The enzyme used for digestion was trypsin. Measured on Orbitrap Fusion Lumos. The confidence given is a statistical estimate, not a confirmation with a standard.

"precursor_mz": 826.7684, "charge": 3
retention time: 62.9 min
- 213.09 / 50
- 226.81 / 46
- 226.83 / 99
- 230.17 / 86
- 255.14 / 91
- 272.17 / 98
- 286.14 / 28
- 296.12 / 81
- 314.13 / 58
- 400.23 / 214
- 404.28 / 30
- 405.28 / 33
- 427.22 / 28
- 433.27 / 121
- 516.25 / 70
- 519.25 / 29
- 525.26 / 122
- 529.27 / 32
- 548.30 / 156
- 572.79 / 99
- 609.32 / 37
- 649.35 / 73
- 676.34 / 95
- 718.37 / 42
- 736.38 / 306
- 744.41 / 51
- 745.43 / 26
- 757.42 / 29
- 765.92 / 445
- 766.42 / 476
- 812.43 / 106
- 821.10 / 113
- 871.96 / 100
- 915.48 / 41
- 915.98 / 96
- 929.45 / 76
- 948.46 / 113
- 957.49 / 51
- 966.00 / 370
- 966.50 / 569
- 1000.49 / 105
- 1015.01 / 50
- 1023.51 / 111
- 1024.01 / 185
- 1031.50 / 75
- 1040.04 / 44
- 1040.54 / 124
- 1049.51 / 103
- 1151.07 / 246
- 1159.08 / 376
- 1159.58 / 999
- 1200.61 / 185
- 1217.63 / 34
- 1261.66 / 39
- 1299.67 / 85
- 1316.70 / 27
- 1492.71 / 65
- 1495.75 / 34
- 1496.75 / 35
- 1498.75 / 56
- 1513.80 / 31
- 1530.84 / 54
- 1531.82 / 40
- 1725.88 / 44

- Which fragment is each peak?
  m/z 213.09: int(PD)
m/z 255.14: y2-NH3
m/z 272.17: y2
m/z 286.14: int(TSP)
m/z 296.12: int(PDT-H2O)
m/z 314.13: int(PDT)
m/z 400.23: y3
m/z 405.28: a1
m/z 427.22: int(PDTL)
m/z 433.27: b1
m/z 529.27: y4
m/z 548.30: b2
m/z 609.32: y10++
m/z 649.35: b3
m/z 676.34: y5
m/z 718.37: b4-H2O
m/z 736.38: b4
m/z 765.92: y13++
m/z 766.42: y13++ M+1
m/z 821.10: prec-NH3+++
m/z 871.96: y15++
m/z 915.48: y16++
m/z 929.45: y7-NH3
m/z 948.46: b6
m/z 957.49: y17-NH3++
m/z 966.00: y17++
m/z 966.50: b15-H2O++
m/z 1000.49: y8-NH3
m/z 1015.01: y18-NH3++
m/z 1023.51: y18++
m/z 1024.01: y18++ M+1
m/z 1031.50: b7-H2O
m/z 1040.04: b16++
m/z 1049.51: b7
m/z 1200.61: y10-NH3
m/z 1217.63: y10
m/z 1261.66: b9
m/z 1299.67: y11-NH3
m/z 1316.70: y11
m/z 1530.84: y13
m/z 1725.88: y15-NH3

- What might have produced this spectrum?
  [+304.2071]-QDTSPDTLVVTANRFEQPR 0.99

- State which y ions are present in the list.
  y2, y3, y4, y5, y10, y11, y13, y15, y16, y17 and y18.

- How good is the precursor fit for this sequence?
  The mass error is -0.1 ppm, as the calculated m/z is 826.7684.